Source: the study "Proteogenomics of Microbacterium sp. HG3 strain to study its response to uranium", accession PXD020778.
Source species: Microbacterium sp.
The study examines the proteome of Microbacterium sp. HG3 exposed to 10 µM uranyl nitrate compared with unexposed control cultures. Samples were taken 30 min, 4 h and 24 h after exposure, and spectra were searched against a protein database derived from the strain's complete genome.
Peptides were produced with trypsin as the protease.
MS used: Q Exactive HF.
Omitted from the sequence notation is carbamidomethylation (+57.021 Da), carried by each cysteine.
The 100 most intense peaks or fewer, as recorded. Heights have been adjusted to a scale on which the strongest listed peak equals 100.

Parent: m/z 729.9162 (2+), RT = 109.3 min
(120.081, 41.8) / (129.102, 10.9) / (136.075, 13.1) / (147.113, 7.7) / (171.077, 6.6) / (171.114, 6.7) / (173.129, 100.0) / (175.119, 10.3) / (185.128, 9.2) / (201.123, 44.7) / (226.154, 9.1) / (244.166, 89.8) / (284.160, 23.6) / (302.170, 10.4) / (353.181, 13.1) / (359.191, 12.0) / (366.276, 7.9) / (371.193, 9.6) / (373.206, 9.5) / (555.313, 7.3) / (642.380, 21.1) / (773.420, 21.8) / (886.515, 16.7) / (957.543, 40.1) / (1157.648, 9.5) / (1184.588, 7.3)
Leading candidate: SITSLAIMGLLDPK - confident, 99%
Modifications: none
Formula: C65H115N15O20S
Monoisotopic mass: 1457.8164 Da
Intensity explained: 82%
Bonds covered: 9 of 13
Peak labels:
mz,ion
147.113,y1
244.166,y2
359.191,y3
642.380,y6
773.420,y7
886.515,y8
957.543,y9
1157.648,y11
201.123,b2
302.170,b3
129.102,y1-H2O
226.154,y2-H2O
284.160,b3-H2O
371.193,b4-H2O
555.313,b6-H2O
173.129,a2
171.114,GL internal
185.128,LA internal
373.206,TSLA internal